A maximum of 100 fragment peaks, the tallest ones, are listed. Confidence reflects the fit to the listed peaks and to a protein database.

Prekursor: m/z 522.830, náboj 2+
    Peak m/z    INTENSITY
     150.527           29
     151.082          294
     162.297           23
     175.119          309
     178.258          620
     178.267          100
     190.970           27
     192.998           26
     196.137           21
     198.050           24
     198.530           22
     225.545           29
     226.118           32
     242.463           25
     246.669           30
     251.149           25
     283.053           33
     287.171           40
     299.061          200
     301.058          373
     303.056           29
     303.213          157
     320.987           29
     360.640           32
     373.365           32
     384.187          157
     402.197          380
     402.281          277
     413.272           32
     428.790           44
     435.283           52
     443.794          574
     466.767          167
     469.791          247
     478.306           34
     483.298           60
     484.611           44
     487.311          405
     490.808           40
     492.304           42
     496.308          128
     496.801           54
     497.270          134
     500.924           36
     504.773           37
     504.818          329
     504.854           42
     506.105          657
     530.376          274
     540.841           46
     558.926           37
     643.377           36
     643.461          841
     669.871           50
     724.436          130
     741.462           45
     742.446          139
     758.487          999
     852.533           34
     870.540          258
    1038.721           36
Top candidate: ASKDLKVKR [99%]
Elemental formula: C45H85N15O13; Theoretical neutral mass: 1043.6451 Da; Intensity explained: 56%; Precursor neutral mass: 1043.645 Da
Fragment ions: 175.119 is y1, 287.171 is b3, 303.213 is y2, 384.187 is b4-H2O, 402.197 is b4, 402.281 is y3, 435.283 is y7-NH3^2, 443.794 is y7^2, 478.306 is y8-H2O^2, 487.311 is y8^2, 497.270 is b5-H2O, 530.376 is y4, 643.377 is b6, 643.461 is y5, 724.436 is b7-H2O, 741.462 is y6-NH3, 742.446 is b7, 758.487 is y6, 852.533 is b8-H2O, 870.540 is b8

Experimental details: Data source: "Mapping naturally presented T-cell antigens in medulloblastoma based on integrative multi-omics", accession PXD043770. The sample was obtained from Homo sapiens. The peptides went into the measurement without being digested by a protease. Instrument and fragmentation method: Orbitrap Fusion Lumos, CID.